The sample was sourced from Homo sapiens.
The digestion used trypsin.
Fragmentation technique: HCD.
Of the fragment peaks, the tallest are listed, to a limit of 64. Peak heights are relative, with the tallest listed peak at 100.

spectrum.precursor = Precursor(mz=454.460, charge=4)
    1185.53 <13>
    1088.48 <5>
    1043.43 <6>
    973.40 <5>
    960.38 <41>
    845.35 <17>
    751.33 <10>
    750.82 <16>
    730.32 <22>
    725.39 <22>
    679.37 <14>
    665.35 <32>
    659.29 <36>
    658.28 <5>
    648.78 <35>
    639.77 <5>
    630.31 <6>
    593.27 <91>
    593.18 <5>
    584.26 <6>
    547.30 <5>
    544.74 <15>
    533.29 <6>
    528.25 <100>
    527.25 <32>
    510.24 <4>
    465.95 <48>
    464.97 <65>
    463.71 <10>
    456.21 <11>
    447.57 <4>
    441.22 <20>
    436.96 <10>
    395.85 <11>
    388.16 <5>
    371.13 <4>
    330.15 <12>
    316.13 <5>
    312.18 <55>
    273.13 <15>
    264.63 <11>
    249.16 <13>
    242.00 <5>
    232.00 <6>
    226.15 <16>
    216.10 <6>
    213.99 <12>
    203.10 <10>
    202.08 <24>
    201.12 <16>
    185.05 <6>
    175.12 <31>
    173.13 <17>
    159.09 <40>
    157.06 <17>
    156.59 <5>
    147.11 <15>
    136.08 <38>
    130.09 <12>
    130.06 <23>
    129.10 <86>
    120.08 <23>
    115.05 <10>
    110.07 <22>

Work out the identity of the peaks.
m/z 528.25: y4
m/z 593.27: y10^2
m/z 312.18: y2
m/z 960.38: y8
m/z 159.09: imm(W)
m/z 659.29: y5
m/z 648.78: y11-18^2
m/z 527.25: PKDDA internal
m/z 175.12: y1
m/z 202.08: SN internal
m/z 110.07: imm(H)
m/z 730.32: y6
m/z 441.22: y3
m/z 173.13: a2
m/z 845.35: y7
m/z 750.82: y12^2
m/z 226.15: PK internal
m/z 201.12: b2
m/z 544.74: y9^2
m/z 1185.53: y10
m/z 330.15: y5^2
m/z 395.85: y10^3
m/z 456.21: PKDD internal
m/z 264.63: y4^2
m/z 584.26: y10-18^2
m/z 658.28: PKDDAM internal
m/z 156.59: y2^2
m/z 316.13: WE internal
m/z 388.16: SNW internal
m/z 1088.48: y9
m/z 510.24: y4-18

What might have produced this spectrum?
LSNWEPKDDAMSEHR [99%]